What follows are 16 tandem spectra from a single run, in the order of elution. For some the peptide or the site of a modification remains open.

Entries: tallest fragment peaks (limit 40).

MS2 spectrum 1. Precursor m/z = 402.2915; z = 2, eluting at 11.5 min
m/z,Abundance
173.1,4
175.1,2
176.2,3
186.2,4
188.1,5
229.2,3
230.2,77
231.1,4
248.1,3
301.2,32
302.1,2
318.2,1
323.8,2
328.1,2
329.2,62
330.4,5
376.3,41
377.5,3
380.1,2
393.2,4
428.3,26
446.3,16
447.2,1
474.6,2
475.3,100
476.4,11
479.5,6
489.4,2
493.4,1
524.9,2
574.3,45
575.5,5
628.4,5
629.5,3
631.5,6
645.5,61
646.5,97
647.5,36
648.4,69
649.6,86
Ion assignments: none made
Top hit: no confident match

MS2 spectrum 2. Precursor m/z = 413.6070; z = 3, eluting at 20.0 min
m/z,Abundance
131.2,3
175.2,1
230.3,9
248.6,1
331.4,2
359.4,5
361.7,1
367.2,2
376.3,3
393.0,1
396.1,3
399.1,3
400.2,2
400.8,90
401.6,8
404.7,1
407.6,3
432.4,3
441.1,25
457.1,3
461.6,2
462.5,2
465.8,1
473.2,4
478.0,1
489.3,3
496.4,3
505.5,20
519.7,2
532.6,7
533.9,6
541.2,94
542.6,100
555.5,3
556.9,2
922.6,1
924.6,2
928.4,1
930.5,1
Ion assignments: none made
Top hit: no reliable match

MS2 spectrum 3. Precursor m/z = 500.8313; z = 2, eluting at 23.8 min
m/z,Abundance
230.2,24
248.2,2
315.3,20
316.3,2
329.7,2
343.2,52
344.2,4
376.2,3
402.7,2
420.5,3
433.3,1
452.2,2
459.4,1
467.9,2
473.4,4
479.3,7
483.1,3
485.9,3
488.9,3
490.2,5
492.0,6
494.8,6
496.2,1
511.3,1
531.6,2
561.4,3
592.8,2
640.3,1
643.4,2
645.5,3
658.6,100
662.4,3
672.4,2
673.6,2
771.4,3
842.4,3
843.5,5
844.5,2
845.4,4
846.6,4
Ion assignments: none made
Top hit: none found

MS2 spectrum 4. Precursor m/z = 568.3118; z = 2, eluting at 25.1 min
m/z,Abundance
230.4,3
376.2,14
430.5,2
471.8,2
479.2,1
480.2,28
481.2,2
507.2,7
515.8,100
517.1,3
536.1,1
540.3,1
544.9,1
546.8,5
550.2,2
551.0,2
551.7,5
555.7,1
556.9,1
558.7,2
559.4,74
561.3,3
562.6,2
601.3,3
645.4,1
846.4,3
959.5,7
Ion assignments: 645.4 = b4, 846.4 = b6, 959.5 = b7, 601.3 = y6-18, 559.4 = p-18^2
Top hit: [TMT6plex]-SLSQSNLAS
Confidence: good

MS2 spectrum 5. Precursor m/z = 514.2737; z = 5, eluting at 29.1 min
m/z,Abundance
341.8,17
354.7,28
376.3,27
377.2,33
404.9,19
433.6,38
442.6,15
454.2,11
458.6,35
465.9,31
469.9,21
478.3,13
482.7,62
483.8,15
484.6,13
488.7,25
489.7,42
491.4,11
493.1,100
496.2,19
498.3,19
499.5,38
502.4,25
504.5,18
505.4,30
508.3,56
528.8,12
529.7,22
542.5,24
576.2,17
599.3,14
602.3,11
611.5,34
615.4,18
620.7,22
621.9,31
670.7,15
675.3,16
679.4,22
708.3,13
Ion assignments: none made
Top hit: none found

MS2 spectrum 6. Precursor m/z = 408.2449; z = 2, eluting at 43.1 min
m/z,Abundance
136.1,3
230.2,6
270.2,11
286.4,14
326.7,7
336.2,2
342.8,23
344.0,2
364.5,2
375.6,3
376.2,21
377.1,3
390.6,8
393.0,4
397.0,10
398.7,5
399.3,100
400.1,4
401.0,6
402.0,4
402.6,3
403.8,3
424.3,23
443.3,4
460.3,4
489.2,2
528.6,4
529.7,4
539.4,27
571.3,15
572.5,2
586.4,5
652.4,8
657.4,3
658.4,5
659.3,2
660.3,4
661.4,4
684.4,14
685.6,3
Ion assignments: none made
Top hit: not identified

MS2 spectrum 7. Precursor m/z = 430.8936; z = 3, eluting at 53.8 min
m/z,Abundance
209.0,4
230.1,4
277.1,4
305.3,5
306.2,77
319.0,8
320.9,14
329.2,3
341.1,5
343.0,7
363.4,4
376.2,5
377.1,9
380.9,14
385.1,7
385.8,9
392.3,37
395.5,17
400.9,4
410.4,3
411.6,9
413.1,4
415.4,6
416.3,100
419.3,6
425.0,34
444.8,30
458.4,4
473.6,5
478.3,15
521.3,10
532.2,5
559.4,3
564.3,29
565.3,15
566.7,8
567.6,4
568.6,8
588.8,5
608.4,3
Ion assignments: none made
Top hit: no peptide assigned

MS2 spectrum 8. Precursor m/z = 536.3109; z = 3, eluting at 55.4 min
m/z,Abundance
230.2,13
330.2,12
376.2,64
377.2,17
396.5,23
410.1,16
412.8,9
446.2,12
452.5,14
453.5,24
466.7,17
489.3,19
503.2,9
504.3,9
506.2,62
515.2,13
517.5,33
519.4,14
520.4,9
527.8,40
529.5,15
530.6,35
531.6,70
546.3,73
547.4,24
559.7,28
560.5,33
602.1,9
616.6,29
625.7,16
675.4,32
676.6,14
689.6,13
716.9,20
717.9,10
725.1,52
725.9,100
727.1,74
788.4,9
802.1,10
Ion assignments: 376.2 = y1, 546.3 = y3, 675.4 = y4, 503.2 = y7^2, 446.2 = b2, 602.1 = b3, 466.7 = b6^2, 531.6 = b7^2, 616.6 = b9^2 or y9-17^2, 530.6 = p-18^3, 377.2 = y1 13C, 547.4 = y3 13C
Top hit: [TMT6plex]-ESRTTQELGK[TMT6plex]
Confidence: fair

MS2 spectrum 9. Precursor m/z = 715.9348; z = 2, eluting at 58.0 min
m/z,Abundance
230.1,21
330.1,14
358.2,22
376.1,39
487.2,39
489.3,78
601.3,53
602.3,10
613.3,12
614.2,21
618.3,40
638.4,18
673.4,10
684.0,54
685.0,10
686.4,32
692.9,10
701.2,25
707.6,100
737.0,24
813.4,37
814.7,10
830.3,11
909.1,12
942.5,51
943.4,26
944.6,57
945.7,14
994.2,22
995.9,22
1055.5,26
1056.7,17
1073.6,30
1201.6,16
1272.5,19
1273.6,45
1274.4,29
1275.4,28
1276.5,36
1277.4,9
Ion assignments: 376.1 = y1, 489.3 = y2, 618.3 = y3, 944.6 = y6, 1073.6 = y7, 358.2 = b1, 487.2 = b2, 601.3 = b3, 813.4 = b5, 942.5 = b6, 1055.5 = b7, 330.1 = a1, 602.3 = b3 13C, 943.4 = b6 13C, 945.7 = y6 13C
Top hit: [TMT6plex]-QENIVELK[TMT6plex]
Confidence: good

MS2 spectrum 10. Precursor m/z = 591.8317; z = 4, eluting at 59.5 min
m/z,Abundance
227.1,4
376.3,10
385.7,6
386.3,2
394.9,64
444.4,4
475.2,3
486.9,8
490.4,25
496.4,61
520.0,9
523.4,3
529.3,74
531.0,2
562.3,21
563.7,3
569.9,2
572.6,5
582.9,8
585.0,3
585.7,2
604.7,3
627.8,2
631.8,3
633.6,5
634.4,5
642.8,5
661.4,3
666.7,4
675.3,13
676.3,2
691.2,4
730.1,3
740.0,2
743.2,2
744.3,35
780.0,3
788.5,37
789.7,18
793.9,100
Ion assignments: none made
Top hit: no peptide assigned

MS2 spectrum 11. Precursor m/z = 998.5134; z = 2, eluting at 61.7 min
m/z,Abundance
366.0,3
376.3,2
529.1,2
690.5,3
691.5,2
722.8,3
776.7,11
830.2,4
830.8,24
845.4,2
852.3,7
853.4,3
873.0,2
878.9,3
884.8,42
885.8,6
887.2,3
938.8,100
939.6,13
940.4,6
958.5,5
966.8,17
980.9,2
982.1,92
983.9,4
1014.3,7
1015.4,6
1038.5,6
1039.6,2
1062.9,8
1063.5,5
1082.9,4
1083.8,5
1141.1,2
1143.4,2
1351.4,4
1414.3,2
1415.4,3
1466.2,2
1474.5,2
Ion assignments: 376.3 = y1, 845.4 = b6, 958.5 = b7
Top hit: [TMT6plex]-GQDDSLLPQNYC[Carbamidomethyl]K[TMT6plex]
Confidence: speculative

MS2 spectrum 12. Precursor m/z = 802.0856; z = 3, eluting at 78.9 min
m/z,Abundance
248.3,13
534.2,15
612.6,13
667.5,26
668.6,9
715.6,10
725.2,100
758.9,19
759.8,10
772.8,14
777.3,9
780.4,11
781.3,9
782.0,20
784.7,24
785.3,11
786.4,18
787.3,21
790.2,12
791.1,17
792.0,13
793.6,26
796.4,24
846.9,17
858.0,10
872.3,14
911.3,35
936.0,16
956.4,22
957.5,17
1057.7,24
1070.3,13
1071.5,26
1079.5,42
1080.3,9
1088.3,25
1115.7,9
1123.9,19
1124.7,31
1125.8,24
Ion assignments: none made
Top hit: unidentified

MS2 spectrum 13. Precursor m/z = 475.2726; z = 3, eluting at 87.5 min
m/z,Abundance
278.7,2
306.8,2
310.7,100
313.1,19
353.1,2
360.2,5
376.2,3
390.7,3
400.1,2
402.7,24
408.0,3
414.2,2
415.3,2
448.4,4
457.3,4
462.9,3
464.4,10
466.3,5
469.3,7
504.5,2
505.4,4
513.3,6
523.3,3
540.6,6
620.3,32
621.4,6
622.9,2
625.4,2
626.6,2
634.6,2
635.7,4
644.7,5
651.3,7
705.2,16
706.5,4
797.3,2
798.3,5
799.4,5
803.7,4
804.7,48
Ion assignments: none made
Top hit: unidentified

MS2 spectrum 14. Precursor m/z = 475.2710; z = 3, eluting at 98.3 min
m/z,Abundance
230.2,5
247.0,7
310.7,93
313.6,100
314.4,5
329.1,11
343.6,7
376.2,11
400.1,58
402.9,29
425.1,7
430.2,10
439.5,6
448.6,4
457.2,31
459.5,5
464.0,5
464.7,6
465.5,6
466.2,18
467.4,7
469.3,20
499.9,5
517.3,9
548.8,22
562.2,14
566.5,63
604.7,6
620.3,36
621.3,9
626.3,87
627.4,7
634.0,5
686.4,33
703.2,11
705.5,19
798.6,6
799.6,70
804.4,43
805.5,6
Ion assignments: none made
Top hit: unidentified

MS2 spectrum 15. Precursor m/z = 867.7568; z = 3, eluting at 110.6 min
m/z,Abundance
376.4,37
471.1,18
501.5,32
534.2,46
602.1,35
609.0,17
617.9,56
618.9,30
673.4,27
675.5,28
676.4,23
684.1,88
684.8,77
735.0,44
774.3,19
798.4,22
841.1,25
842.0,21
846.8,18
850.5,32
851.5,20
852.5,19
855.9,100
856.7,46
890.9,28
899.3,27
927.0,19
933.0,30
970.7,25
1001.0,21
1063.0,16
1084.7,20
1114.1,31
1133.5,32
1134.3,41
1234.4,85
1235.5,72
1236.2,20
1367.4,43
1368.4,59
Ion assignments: 376.4 = y1, 534.2 = y3, 1084.7 = y7, 1367.4 = y10, 684.1 = y10^2, 735.0 = y11^2, 471.1 = b2, 602.1 = b3, 798.4 = b5, 1133.5 = b8, 1234.4 = b9, 617.9 = b9^2, 890.9 = b14^2, 970.7 = b15^2, 1063.0 = b17^2, 609.0 = b9-18^2, 1235.5 = b9 13C
Top hit: [TMT6plex]-LQMPVM[Oxidation]GMTPADDFC[Carbamidomethyl]QGTK[TMT6plex]
Confidence: fair
Next best: [TMT6plex]-LQMPVMGM[Oxidation]TPADDFC[Carbamidomethyl]QGTK[TMT6plex] [speculative]
Same sequence; the site is what is uncertain.

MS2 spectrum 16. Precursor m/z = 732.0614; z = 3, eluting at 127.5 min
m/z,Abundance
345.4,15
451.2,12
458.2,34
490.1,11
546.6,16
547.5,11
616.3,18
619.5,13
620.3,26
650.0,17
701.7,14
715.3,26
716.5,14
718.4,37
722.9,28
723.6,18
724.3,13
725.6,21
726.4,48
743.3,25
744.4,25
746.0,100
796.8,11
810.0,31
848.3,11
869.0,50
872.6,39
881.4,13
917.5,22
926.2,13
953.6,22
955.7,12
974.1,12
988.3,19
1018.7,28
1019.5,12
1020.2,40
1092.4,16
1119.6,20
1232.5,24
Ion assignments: none made
Top hit: no reliable match

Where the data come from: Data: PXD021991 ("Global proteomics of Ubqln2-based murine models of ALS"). Species in the dataset: Homo sapiens and Mus musculus. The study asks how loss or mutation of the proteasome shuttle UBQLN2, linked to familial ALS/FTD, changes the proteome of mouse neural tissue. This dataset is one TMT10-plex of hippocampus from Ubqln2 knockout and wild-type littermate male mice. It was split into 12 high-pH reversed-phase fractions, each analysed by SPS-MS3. Urea lysis, reduction/alkylation, methanol-chloroform precipitation, LysC/trypsin digestion, TMT10-plex labelling, basic-pH reversed-phase fractionation (12 fractions), nanoLC C18 with SPS-MS3 on an Orbitrap Fusion. Peptides were produced with trypsin as the protease. Fragmentation by CID. Fragment m/z values are accurate only to about 0.5.